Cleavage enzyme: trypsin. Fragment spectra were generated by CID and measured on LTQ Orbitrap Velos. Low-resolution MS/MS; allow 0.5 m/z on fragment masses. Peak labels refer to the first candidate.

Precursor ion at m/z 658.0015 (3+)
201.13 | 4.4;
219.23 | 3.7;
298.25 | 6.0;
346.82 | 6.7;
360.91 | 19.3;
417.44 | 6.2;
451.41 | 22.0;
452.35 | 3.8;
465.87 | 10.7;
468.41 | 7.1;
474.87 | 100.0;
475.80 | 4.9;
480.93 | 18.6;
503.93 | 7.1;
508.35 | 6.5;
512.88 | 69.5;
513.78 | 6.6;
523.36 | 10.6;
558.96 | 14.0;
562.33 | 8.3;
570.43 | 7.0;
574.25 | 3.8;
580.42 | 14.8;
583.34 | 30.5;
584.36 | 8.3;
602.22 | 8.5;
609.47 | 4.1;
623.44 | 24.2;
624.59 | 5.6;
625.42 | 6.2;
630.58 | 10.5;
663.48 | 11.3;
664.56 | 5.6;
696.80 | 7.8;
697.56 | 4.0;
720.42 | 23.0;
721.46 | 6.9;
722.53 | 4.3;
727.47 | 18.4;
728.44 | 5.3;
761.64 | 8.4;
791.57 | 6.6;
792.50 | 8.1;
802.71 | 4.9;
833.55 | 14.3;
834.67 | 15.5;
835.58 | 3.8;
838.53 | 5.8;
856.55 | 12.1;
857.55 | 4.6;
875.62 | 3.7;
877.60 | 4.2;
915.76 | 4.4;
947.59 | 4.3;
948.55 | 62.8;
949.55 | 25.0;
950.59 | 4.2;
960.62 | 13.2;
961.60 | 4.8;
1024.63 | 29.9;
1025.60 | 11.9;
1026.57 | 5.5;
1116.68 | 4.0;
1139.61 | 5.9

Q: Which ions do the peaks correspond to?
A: 360.91 = b(3) 2+, 417.44 = b(4) 2+, 451.41 = y(1), 452.35 = y(1) M+1, 465.87 = b(5)-H2O 2+, 468.41 = b(1), 474.87 = b(5) 2+, 512.88 = y(6) 2+, 523.36 = b(6) 2+, 558.96 = b(7) 2+, 570.43 = y(7) 2+, 580.42 = y(2), 583.34 = b(2), 584.36 = b(2) M+1, 623.44 = b(8) 2+, 696.80 = b(9) 2+, 720.42 = b(3), 721.46 = b(3) M+1, 727.47 = y(3), 728.44 = y(3) M+1, 761.64 = b(10) 2+, 833.55 = b(4), 838.53 = y(4)-H2O, 856.55 = y(4), 857.55 = y(4) M+1, 948.55 = b(5), 949.55 = b(5) M+1, 1024.63 = y(6), 1025.60 = y(6) M+1, 1116.68 = b(7), 1139.61 = y(7)

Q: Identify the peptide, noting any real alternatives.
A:
* [iTRAQ8plex]-YDHLDPAEM[Oxidation]EK[iTRAQ8plex]	secure

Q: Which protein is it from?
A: Heat shock 70 kDa protein 4L (Hspa4l, F7F2F3, Rattus norvegicus), residues 905 to 915.

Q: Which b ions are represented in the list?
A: b1, b2, b3, b4, b5, b6, b7, b8, b9 and b10.